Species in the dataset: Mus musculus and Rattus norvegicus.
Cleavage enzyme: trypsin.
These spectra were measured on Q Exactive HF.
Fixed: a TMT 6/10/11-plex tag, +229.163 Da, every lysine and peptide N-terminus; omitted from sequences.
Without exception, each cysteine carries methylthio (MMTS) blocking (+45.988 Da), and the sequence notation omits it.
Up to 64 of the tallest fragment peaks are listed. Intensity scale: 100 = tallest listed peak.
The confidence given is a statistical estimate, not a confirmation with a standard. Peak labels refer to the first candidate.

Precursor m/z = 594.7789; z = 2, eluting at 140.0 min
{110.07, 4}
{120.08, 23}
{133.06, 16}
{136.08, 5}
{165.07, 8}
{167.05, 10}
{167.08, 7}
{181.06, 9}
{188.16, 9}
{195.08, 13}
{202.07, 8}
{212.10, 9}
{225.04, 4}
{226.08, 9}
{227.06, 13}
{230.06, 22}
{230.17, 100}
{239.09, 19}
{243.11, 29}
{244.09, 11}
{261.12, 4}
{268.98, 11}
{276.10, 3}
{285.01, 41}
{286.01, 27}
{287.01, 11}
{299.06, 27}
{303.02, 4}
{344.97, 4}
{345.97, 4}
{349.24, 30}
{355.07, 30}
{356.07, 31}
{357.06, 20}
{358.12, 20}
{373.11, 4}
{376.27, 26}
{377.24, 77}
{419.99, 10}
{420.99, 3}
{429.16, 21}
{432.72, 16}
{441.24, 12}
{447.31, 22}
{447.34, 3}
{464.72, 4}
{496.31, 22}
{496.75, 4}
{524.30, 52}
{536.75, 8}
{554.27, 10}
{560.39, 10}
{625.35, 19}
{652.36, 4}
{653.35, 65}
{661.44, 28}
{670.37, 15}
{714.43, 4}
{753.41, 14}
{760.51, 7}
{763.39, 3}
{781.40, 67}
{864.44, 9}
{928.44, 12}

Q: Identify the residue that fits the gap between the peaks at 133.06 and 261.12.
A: The difference is 128.06, which corresponds to glutamine (Q), residue mass 128.06.

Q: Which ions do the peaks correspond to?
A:
120.08 → imm(F)
133.06 → y1
230.17 → cleaved tag
243.11 → y2-H2O
244.09 → y2-NH3
261.12 → y2
349.24 → a1
377.24 → b1
496.31 → a2
524.30 → b2
625.35 → a3
653.35 → b3
753.41 → a4
763.39 → b4-H2O
781.40 → b4
864.44 → b5-CH4SO
928.44 → b5

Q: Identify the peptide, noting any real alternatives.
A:
  FFEQM[Oxidation]QN 0.99

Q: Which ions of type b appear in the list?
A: b1, b2, b3, b4 and b5.

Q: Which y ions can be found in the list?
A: y1 and y2.